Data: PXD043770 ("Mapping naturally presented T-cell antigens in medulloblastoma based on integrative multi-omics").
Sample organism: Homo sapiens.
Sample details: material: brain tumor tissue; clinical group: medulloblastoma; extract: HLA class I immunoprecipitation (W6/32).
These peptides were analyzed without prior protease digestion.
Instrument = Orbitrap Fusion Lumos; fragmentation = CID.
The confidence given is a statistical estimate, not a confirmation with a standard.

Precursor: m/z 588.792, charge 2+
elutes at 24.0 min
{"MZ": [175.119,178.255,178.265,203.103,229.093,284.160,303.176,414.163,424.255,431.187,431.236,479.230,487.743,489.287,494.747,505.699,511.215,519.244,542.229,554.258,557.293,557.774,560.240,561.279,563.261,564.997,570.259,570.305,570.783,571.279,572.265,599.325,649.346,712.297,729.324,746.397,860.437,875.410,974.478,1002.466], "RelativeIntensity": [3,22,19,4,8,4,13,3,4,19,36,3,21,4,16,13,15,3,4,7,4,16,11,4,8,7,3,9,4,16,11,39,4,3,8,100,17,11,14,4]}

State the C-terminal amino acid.
Arginine (R).

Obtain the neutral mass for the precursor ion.
Take the m/z, subtract 1.00728, multiply what remains by 2, and you get 1175.569 Da.

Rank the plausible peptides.
- TTNNPAFQQR [99%]

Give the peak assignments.
  175.119 y1
  203.103 b2
  229.093 internal NN
  303.176 y2
  414.163 b4-NH3
  431.187 b4
  431.236 y3
  479.230 y8-NH3++
  487.743 y8++
  511.215 b5-NH3
  561.279 y4-NH3
  649.346 y5
  729.324 b7-NH3
  746.397 y6
  860.437 y7
  974.478 y8
  1002.466 b9

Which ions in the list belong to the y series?
y1, y2, y3, y5, y6, y7 and y8.

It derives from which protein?
Histone acetyltransferase KAT6B (KAT6B, Q8WYB5), residues 142 to 151.